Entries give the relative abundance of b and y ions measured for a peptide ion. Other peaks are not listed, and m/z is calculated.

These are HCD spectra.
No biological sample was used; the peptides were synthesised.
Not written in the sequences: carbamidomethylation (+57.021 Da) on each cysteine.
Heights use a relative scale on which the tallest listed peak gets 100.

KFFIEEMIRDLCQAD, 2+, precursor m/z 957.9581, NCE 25
134.045 1 y1
276.171 9 b2
333.140 11 y3
423.239 7 b3
493.171 18 y4
536.323 12 b4
606.255 5 y5
665.366 8 b5
711.876 2 b11++
721.282 3 y6
791.891 14 b12++
794.408 7 b6
855.921 65 b13++
877.383 22 y7
891.439 100 b14++
893.911 4 y14++
925.449 9 b7
990.467 12 y8
1038.533 12 b8
1121.508 10 y9
1194.634 5 b9
1250.550 8 y10
1309.661 4 b10
1379.593 10 y11
1422.745 6 b11
1492.677 3 y12

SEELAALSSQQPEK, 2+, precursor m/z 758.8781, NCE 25
147.113 4 y1
217.082 16 b2
276.155 2 y2
346.124 39 b3
373.208 53 y3
459.209 21 b4
501.267 9 y4
530.246 26 b5
586.320 3 y11++
601.283 38 b6
629.325 10 y5
650.841 4 y12++
714.367 26 b7
715.362 6 y13++
716.357 34 y6
801.399 12 b8
803.389 100 y7
888.431 2 b9
916.473 62 y8
987.511 72 y9
1016.490 4 b10
1058.548 49 y10
1144.548 14 b11
1171.632 12 y11
1300.674 5 y12
1370.643 1 b13

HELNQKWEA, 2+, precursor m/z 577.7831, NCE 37
267.109 100 b2
267.140 7 y4++
380.193 16 b3
468.738 21 b7++
494.236 28 b4
533.259 18 b8++
533.272 18 y4
622.294 49 b5
750.389 25 b6

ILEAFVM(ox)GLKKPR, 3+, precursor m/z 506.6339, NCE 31
175.119 3 y1
227.175 23 b2
272.172 8 y2
349.737 1 y6++
356.218 3 b3
400.267 6 y3
423.255 5 y7++
427.255 1 b4
472.789 9 y8++
528.362 4 y4
546.323 18 y9++
581.842 34 y10++
641.446 1 y5
646.363 100 y11++
698.467 8 y6
702.905 37 y12++
845.503 6 y7
944.571 2 y8
1091.639 1 y9
1162.677 1 y10

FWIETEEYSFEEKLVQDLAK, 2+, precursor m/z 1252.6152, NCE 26
218.150 31 y2
331.234 63 y3
334.155 100 b2
446.261 35 y4
574.320 39 y5
673.388 41 y6
677.329 23 b5
786.472 23 y7
914.567 20 y8
964.978 46 y16++
1029.499 35 y17++
1043.609 29 y9
1086.041 76 y18++
1087.502 36 b17++
1098.478 23 b8
1179.562 16 b19++
1319.721 47 y11
1406.753 70 y12
1569.816 45 y13
1698.859 26 y14
1827.901 18 y15
1928.949 19 y16
1930.911 24 b15

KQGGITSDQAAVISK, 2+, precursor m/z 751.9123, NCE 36
147.113 31 y1
234.145 100 y2
257.161 13 b2
314.182 4 b3
347.229 46 y3
371.204 3 b4
394.201 7 b8++
446.297 22 y4
458.230 17 b9++
484.288 19 b5
493.749 29 b10++
517.334 14 y5
529.267 7 b11++
585.336 9 b6
588.372 9 y6
672.367 5 b7
678.859 5 b14++
716.430 9 y7
787.394 17 b8
831.457 6 y8
915.453 14 b9
918.489 9 y9
986.490 18 b10
1019.537 20 y10
1057.527 51 b11
1132.621 3 y11
1156.596 33 b12
1189.642 3 y12
1246.664 23 y13
1269.680 4 b13
1374.722 3 y14

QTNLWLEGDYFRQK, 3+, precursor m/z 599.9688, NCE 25
147.113 3 y1
216.140 1 y3++
230.114 6 b2
275.171 1 y2
289.674 1 y4++
344.156 1 b3
371.206 8 y5++
428.719 2 y6++
431.272 2 y3
457.230 16 y7++
521.751 25 y8++
578.293 78 y9++
578.341 5 y4
643.320 2 b5
671.333 100 y10++
727.875 17 y11++
741.404 6 y5
756.404 2 b6
762.367 1 b12++
784.896 29 y12++
826.397 2 b13++
835.420 12 y13++
856.431 3 y6
913.453 12 y7
1042.495 11 y8
1155.579 3 y9
1341.659 1 y10

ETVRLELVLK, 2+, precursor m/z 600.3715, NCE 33
147.113 58 y1
231.098 1 b2
260.197 53 y2
359.265 6 y3
364.701 3 b6++
421.243 6 b7++
470.777 3 b8++
472.349 5 y4
485.326 1 y8++
486.267 3 b4
535.850 7 y9++
599.351 2 b5
601.392 2 y5
714.476 3 y6
728.394 23 b6
841.478 59 b7
870.577 1 y7
940.546 100 b8
969.646 1 y8
1053.630 42 b9

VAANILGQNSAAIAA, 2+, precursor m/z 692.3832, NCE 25
161.092 48 y2
171.113 10 b2
274.176 11 y3
469.277 20 b5
1039.553 21 b11
1110.590 100 b12
1223.674 20 b13

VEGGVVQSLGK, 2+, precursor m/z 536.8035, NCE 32
147.113 4 y1
204.134 9 y2
229.118 43 b2
286.140 4 b3
316.192 1 y6++
317.218 5 y3
343.161 8 b4
365.727 1 y7++
404.250 17 y4
442.230 3 b5
487.269 1 y10++
532.309 18 y5
541.298 1 b6
631.377 33 y6
730.446 5 y7
787.467 9 y8
844.489 100 y9
973.531 23 y10

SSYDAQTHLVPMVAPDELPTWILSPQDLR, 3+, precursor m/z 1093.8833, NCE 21
175.119 4 y1
288.203 6 y2
403.230 1 y3
551.762 1 b10++
564.314 1 y9++
628.341 48 y5
663.364 82 y11++
665.808 6 b12++
715.373 76 y6
719.906 9 y12++
750.861 27 b14++
799.388 2 b15++
828.457 42 y7
890.467 62 y15++
921.422 24 b17++
925.986 30 y16++
941.541 27 y8
975.520 2 y17++
977.964 75 b18++
1003.448 5 b9
1026.491 5 b19++
1077.015 7 b20++
1089.567 57 y19++
1102.516 80 b10
1127.621 13 y9
1139.101 1 y20++
1170.054 18 b21++
1226.596 32 b22++
1228.668 4 y10
1264.172 1 y22++
1283.138 36 b23++
1325.721 100 y11
1330.610 6 b12
1429.678 26 b13
1438.805 5 y12
1500.715 41 b14
1553.289 2 y27++
1779.928 14 y15
1841.837 3 b17
1850.965 4 y16
1954.922 17 b18

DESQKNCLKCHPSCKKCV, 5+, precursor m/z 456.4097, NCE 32
118.086 10 y1
245.077 37 b2
278.117 20 y2
293.479 23 y7+++
332.109 2 b3
339.165 1 y8+++
347.672 2 y5++
351.656 1 b6++
391.188 16 y6++
392.509 2 y9+++
406.212 9 y3
435.207 4 y10+++
439.715 100 y7++
472.902 4 y11+++
508.244 7 y8++
526.245 13 y12+++
564.260 9 y13+++
588.260 8 y9++
588.262 8 b5
606.958 20 y14+++
652.307 8 y10++
678.655 2 y16+++
694.337 7 y5
700.806 2 b11++
708.849 2 y11++
781.370 8 y6
788.864 2 y12++
845.886 2 y13++
878.422 7 y7

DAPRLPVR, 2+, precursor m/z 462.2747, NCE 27
175.119 15 y1
187.071 3 b2
325.685 1 b6++
369.243 7 y6++
371.240 2 y3
404.761 100 y7++
440.225 1 b4
484.324 3 y4
553.309 2 b5
749.430 12 b7

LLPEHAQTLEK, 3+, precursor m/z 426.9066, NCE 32
147.113 40 y1
227.175 29 b2
245.647 1 y4++
276.155 24 y2
389.239 10 y3
413.725 100 y7++
478.246 15 y8++
490.287 19 y4
526.772 83 y9++
583.314 6 y10++
618.346 15 y5
689.383 51 y6
826.442 41 y7
955.484 13 y8
1052.537 1 y9